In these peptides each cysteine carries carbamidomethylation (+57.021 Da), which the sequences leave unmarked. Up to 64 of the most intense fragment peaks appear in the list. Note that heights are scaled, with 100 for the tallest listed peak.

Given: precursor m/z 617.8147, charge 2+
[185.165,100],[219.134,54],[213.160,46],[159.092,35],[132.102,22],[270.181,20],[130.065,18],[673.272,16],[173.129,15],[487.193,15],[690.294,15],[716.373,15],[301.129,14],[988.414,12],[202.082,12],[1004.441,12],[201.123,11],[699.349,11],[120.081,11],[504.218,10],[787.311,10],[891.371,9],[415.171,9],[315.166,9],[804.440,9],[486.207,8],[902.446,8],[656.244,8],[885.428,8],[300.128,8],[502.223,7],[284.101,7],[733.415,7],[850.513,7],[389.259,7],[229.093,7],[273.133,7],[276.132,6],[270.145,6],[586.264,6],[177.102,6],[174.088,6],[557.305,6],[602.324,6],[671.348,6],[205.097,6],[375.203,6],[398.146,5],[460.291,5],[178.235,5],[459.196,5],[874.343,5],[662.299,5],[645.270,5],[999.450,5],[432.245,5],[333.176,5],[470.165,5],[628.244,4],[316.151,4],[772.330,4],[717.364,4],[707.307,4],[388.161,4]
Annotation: 120.081 = F immonium; 132.102 = y1; 159.092 = W immonium; 174.088 = internal NS-28; 177.102 = internal GF-28; 185.165 = a2; 201.123 = y2-18; 202.082 = internal NS; 205.097 = internal GF; 213.160 = b2; 219.134 = y2; 229.093 = internal NN; 270.181 = b3; 273.133 = internal NW-28; 276.132 = internal GFA; 300.128 = internal ANN; 301.129 = internal NW; 315.166 = y3-18; 316.151 = y3-17; 333.176 = y3; 375.203 = internal VGFA; 388.161 = internal WNS; 415.171 = internal NNW; 486.207 = internal ANNW; 602.324 = b6; 699.349 = b7-17; 716.373 = b7; 885.428 = b8-17; 902.446 = b8
Proposed sequence: IVGFANNWNSL, very high
Modifications: none
Chemical formula: C57H83N15O16
Calculated mass: 1233.6142 Da
Precursor mass error: +0.5 ppm
Bonds covered: 7 of 10
Species: Trichoplusia ni
Peptide ends: one end was not made by the enzyme
Order not shown by the fragments: I1-V2, F4-N6

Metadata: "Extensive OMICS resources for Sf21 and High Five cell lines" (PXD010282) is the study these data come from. Species in the dataset: Spodoptera frugiperda and Trichoplusia ni. Experimental condition: strain: High Five; material: cells; extract: tryptic peptides, high pH reversed-phase prefractionated; method: MaxQuant Andromeda peak list, HCD FTMS. Proteins were proteolysed with trypsin. Fragment m/z values are singly charged equivalents where a charge could be assigned, and as recorded otherwise.